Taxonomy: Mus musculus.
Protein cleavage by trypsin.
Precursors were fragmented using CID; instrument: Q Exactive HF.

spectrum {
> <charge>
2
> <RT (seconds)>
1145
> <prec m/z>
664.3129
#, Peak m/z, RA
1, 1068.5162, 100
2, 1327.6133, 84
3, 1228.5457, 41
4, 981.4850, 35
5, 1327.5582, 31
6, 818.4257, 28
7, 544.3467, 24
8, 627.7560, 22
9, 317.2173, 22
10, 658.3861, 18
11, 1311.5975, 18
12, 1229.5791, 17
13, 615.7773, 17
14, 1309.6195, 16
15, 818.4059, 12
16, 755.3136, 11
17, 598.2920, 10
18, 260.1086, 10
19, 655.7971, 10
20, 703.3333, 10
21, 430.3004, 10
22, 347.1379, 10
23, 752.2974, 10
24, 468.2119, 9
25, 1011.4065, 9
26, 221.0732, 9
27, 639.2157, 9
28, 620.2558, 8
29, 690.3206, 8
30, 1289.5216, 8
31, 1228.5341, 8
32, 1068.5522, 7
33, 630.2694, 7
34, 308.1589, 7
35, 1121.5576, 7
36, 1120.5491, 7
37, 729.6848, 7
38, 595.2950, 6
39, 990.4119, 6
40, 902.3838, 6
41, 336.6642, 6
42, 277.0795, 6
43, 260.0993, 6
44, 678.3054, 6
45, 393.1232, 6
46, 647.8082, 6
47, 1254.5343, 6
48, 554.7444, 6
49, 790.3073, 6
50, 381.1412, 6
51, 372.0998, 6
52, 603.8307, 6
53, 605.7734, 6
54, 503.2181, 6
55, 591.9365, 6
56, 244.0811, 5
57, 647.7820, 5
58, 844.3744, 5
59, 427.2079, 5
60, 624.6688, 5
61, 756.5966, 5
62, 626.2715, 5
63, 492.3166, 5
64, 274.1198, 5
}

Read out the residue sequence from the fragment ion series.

The neutral mass calculated from the precursor m/z 664.3129 and charge 2+ is 1326.611 Da.

The y series is read from the C-terminus and starts from water plus a proton (19.018):
y? 317.2173: +298.1995 = an open gap
y? 430.3004: +113.0831 = L/I
y? 544.3467: +114.0463 = N
y? 658.3861: +114.0394 = N
y? 818.4257: +160.0396 = C(+57.02)
y? 981.4850: +163.0593 = Y
y? 1068.5162: +87.0312 = S
y? 1228.5457: +160.0295 = C(+57.02)
MH+ - last y ion: 99.07 = V

The b-ion series, read from the N-terminus, with a start of 1.007 (one proton):
b2 260.1086: +259.1013 = a gap, perhaps C(+57.02) + V, or M + Q
b3 347.1379: +87.0293 = S
b? 1011.4065: +664.2686 = an open gap
Gap from the last b ion to MH+ - H2O: 298.20 = an open gap

Reading, N- to C-terminus: VC(+57.02)SYC(+57.02)NNL{298.1995} (unresolved stretches are given as masses). Each L may be isoleucine.

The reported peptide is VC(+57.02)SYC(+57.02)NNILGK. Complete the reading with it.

298.1995 = LGK (calculated 298.200)
The whole peptide comes to 1326.606 Da, against 1326.611 measured.

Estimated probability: 0.99
Identified fragments: {"317.2173": "y3", "430.3004": "y4", "544.3467": "y5", "658.3861": "y6", "818.4257": "y7", "981.4850": "y8", "1068.5162": "y9", "1228.5457": "y10", "260.1086": "b2", "347.1379": "b3", "1011.4065": "b8", "605.7734": "y10-H2O^2+", "655.7971": "precursor-NH3^2+", "1327.6133": "precursor"}